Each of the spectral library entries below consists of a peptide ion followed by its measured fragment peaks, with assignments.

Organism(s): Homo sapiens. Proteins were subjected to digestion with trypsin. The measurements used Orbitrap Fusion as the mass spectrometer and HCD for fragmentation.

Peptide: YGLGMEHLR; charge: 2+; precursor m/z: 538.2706
110.071 13 immonium H
136.076 419 immonium Y
143.118 64 internal GL-CO
148.076 22
171.113 28 internal GL
175.119 104 y1
178.229 13
193.097 67 a2
221.092 236 b2
267.108 13 internal EH
283.175 13
288.203 65 y2
299.062 19
301.058 17
316.165 14 b3-H2O
334.177 20 b3
343.175 29 y5++
371.686 170 y6++
391.197 19 b4
408.234 23 y3-NH3
425.261 168 y3
428.228 165 y7++
439.221 28
446.240 21
455.170 16 internal GMEH
456.739 114 y8++
529.266 28 prec-H2O++
529.761 37 prec-NH3++
536.292 15 y4-H2O
540.259 15
554.304 229 y4
568.254 29
685.344 177 y5
724.355 17 y6-H2O
725.340 58 y6-NH3
738.356 21
742.365 999 y6
855.449 250 y7
895.445 36 y8-NH3
912.470 526 y8
Conf.: 99%

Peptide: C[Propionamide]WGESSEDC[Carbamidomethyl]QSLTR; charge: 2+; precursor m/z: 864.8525
130.032 14
130.065 35
147.059 63 a1
159.091 34 immonium W
175.119 57 y1
178.227 36
202.065 38
213.102 29
241.097 29
256.108 42
262.101 41
276.167 78 y2
289.096 52 internal C[Carbamidomethyl]Q
296.103 33
316.111 33
333.138 551 a2
343.085 36
344.070 34
344.106 31
361.133 130 b2
373.150 28 internal WGE
389.250 45 y3
418.154 127 b3
425.145 31
476.282 107 y4
547.198 27 b4
604.341 44 y5
764.371 271 y6
879.398 207 y7
1008.439 168 y8
1095.473 297 y9
1164.487 41 y10-H2O
1182.504 593 y10
1293.539 35 y11-H2O
1311.545 178 y11
1332.548 23
1350.556 73 y12-H2O
1368.568 999 y12
1554.648 36 y13
1608.660 26
Conf.: 90%

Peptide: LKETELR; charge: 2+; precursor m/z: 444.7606
129.102 635
156.077 10
158.092 13 y1-NH3
167.055 17
175.119 72 y1
197.165 17
225.159 26 b2-NH3
231.097 13 internal ET
240.134 25
242.186 52 b2
271.176 36 y2-NH3
286.139 30
288.203 179 y2
342.129 22 internal ETE-H2O
353.219 13 b3-H2O
359.028 100
360.140 12 internal ETE
370.700 15
371.228 37 b3
379.214 15 y6-H2O++
379.705 90 y6-NH3++
388.219 175 y6++
417.245 29 y3
518.293 280 y4
603.310 14
629.325 134 y5-H2O
647.335 999 y5
657.320 14
758.407 13 y6-NH3
775.430 168 y6
Conf.: 99%